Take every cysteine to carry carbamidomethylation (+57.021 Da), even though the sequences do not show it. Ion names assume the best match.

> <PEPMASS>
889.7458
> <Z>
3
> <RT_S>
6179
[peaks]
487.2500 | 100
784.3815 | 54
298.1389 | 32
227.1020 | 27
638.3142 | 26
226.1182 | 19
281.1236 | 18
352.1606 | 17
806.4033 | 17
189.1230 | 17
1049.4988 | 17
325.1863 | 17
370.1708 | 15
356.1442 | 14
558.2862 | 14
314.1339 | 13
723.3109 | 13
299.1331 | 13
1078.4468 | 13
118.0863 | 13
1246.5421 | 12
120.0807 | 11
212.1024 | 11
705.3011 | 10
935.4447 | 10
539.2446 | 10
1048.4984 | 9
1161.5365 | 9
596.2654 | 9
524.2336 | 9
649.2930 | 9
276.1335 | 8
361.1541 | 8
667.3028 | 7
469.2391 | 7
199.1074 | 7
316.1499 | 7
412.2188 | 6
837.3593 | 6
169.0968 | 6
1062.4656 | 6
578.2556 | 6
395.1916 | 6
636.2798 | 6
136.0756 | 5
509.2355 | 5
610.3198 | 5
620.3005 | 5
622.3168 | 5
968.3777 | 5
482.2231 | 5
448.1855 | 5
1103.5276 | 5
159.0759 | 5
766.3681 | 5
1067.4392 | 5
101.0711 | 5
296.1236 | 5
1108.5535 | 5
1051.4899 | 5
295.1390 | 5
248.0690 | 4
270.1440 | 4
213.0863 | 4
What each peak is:
118.09: y1
189.12: y2
487.25: y6
558.29: y7
784.38: y9
1108.55: y12
276.13: b2
636.28: b5
723.31: b6
1078.45: b9
1246.54: b11
469.24: y6-H2O
766.37: y9-H2O
705.30: b6-H2O
212.10: int(PGG)
226.12: int(APG)
296.12: int(SPE-H2O)
298.14: int(EPA)
299.13: int(PGGS)
314.13: int(SPE)
325.19: int(PQV)
356.14: int(PEE)
361.15: int(SCL)
370.17: int(PGGSA)
395.19: int(EPAP)
412.22: int(SPQV)
448.19: int(SCLS)
482.22: int(PAPES)
509.24: int(PEAPGG)
524.23: int(PEEPA)
539.24: int(PESPQ)
622.32: int(PQVPEA)
638.31: int(PESPQV)
101.07: immonium Q
120.08: immonium F
Best candidate: FQSCLSPEEPAPESPQVPEAPGGSAV
How sure: 90%
Calculated mass: 2666.2170 Da
Precursor error: -0.5 ppm
Matched intensity: 68%
Source protein: TSC22 domain family protein 3 (TSC22D3, Q99576)
Protein's organism: Homo sapiens
Precursor neutral mass: 2666.216 Da

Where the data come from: Sample from Homo sapiens. Sample details: method: strong cation exchange fractionation; extract: strong cation exchange peptide fraction; fraction: SCX fraction 2. Fragmentation = HCD.